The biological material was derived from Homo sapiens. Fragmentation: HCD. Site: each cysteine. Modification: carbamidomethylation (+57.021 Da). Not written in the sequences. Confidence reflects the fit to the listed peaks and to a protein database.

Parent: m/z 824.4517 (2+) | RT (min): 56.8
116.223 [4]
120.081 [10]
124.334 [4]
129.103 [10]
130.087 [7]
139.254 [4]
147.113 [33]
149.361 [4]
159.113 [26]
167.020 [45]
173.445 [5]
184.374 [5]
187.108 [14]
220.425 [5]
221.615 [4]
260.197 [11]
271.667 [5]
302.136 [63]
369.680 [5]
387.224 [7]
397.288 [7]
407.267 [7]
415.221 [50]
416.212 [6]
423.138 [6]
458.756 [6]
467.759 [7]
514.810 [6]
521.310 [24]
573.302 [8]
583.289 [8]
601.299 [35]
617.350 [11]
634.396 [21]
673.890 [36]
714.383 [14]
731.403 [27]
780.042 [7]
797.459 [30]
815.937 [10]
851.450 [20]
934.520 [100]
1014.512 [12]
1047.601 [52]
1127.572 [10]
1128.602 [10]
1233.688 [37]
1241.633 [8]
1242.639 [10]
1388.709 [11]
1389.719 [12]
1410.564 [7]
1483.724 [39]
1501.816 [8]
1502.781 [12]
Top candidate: SVDLWIHYINFLK
How sure: firm
Modified residues: none
Monoisotopic mass: 1646.8821 Da
Precursor error: +4.1 ppm
Bonds covered: 11 of 12
From protein: Pre-mRNA-processing factor 39 (PRPF39, Q86UA1)
Organism: Homo sapiens
Observed mass: 1646.889 Da
Fragment ions: 120.081: immonium F, 129.103: y1-H2O, 130.087: y1-NH3, 147.113: y1, 159.113: a2, 187.108: b2, 260.197: y2, 302.136: b3, 387.224: a4, 407.267: y3, 415.221: b4, 467.759: y7(2+), 521.310: y4, 573.302: a5, 583.289: b5-H2O, 601.299: b5, 617.350: y9(2+), 634.396: y5, 673.890: y10(2+), 714.383: b6, 731.403: y11(2+), 797.459: y6, 815.937: precursor-NH3(2+), 851.450: b7, 934.520: y7, 1014.512: b8, 1047.601: y8, 1233.688: y9, 1241.633: b10, 1242.639: b10 13C, 1388.709: b11, 1389.719: b11 13C